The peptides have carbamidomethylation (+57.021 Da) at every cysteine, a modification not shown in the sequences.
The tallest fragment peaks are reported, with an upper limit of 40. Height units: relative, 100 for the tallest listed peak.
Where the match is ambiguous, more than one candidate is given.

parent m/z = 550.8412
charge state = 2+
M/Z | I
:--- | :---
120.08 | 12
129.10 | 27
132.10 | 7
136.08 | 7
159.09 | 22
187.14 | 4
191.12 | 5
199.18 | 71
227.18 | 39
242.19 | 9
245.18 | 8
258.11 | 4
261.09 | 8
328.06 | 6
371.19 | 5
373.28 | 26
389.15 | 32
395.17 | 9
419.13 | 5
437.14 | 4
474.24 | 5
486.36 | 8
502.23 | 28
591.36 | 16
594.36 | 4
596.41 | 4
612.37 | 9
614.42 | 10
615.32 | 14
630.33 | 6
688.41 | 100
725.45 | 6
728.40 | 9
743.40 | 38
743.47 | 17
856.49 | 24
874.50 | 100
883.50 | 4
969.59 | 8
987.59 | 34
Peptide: ILMEQIKLL
Confidence: 0.99
PTMs: none; Theoretical neutral mass: 1099.6675 Da; Precursor error: +0.3 ppm; Matched intensity: 62%; Bond coverage: 8 of 8; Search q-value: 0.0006; Protein match: GRIP and coiled-coil domain-containing protein 2 (GCC2, Q8IWJ2); Neutral mass: 1099.668 Da; Stretches of unproven order: none
Interpreted peaks:
- y1, 132.10
- y2, 245.18
- y3, 373.28
- y4, 486.36
- y5, 614.42
- y6, 743.47
- y7, 874.50
- y8, 987.59
- b2, 227.18
- b5, 615.32
- b6, 728.40
- b7, 856.49
- b8, 969.59
- y6-H2O, 725.45
- a2, 199.18
- internal IK, 242.19
- internal EQ, 258.11
- internal ME, 261.09
- internal EQI, 371.19
- internal MEQ, 389.15
- internal LMEQ, 502.23

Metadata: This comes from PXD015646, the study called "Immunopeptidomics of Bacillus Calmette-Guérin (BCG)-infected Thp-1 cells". Sample details: organism: Homo sapiens infected with Mycobacterium bovis BCG; strain: THP-1; material: macrophage-like cells (PMA-differentiated); treatment: infection with BCG-GFP; extract: HLA class I-bound peptides (W6/32 immunoprecipitation); fraction: pooled even HPLC fractions. No protease step here; the peptides were measured undigested. What were the spectra measured on? Orbitrap Fusion Lumos.